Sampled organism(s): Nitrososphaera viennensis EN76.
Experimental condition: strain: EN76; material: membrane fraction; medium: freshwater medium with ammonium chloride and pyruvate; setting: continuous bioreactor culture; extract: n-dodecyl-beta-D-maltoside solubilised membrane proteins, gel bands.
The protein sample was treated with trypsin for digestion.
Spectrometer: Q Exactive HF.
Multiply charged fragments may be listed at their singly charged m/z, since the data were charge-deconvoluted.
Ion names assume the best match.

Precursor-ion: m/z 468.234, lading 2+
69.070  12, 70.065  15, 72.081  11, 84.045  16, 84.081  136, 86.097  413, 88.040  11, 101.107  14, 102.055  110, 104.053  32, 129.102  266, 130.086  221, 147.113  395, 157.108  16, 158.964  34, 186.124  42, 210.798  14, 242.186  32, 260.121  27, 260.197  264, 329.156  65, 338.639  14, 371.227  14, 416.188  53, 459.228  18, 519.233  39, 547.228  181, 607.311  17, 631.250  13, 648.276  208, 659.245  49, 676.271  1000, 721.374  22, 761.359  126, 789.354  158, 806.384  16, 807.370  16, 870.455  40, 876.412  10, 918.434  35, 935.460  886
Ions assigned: 147.113 = y1 | 260.197 = y2 | 607.311 = y5 | 329.156 = b3 | 416.188 = b4 | 547.228 = b5 | 676.271 = b6 | 338.639 = b6++ | 789.354 = b7 | 129.102 = y1-H2O | 130.086 = y1-NH3 | 242.186 = y2-H2O | 371.227 = y3-H2O | 659.245 = b6-NH3 | 519.233 = a5 | 648.276 = a6 | 761.359 = a7 | 459.228 = precursor-H2O++ | 935.460 = precursor | 84.045 = imm E-H2O | 84.081 = imm K-NH3 | 86.097 = imm L/I | 88.040 = imm D | 101.107 = imm K | 102.055 = imm E | 104.053 = imm M
Shortlist:
* RGDSMEIK	secure, 99%
Monoisotopic mass: 934.4542 Da | Bonds covered: 5 of 7 | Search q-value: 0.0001 | Protein: Putative streptogramin lyase (NVIE_003330, A0A060HCR5) | Location: 453-460 | Precursor neutral mass: 934.453 Da | Order not fixed by the main ion series: R1-D3